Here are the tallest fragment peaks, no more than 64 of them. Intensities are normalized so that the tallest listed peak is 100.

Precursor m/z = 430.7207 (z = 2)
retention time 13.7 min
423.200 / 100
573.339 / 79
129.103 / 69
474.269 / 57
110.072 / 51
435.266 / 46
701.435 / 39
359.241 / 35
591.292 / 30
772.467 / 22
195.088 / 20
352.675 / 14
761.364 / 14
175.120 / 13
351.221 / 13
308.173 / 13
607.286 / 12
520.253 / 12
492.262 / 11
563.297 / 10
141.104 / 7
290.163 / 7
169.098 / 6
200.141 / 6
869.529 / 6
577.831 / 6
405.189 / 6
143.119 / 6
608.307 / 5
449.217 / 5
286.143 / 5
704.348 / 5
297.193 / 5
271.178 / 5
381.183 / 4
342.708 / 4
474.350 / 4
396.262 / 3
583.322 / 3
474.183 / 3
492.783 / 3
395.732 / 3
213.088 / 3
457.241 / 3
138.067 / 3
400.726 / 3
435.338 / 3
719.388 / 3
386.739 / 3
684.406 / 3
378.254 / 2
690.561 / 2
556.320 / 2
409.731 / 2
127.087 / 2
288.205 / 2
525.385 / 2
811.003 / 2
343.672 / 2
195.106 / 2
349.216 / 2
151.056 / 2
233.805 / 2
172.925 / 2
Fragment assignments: 175.120: y1 +R, 492.262: y4 +SMV, 607.286: y5 +D, 704.348: y6 +P, 352.675: y6 2+, 761.364: y7 +G, 381.183: y7 2+, 343.672: y6-H2O 2+, 129.103: a2
Proposed sequence: VGPDSMVR
Estimated confidence: probable, 95%
Modified residues: none | Formula: C35H61N11O12S | Calculated monoisotopic mass: 859.4222 Da | Cleavages seen: 5 of 7 | Measured neutral mass: 859.427 Da
Likely co-fragmented peptide: HGIDPAKVDAIR/3 at m/z 431.24, with 195.088: b2, 288.205: y2, 308.173: b3, 359.241: y3, 423.200: b4, 474.269: y4, 520.253: b5, 573.339: y5, 591.292: b6, 701.435: y6, 719.388: b7, 772.467: y7, 869.529: y8

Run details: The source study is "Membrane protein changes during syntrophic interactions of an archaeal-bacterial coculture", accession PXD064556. Species in the dataset: Nitratidesulfovibrio vulgaris str. Hildenborough and Methanococcus maripaludis S2. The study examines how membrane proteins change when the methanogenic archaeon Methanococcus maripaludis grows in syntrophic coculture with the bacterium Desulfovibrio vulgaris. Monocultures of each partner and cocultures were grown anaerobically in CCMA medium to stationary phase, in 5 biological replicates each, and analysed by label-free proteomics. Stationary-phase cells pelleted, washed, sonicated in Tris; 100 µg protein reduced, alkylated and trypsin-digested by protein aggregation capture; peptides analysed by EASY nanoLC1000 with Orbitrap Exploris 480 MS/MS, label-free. Proteolytic enzyme: trypsin. MS/MS on Orbitrap Exploris 480, fragmentation by HCD.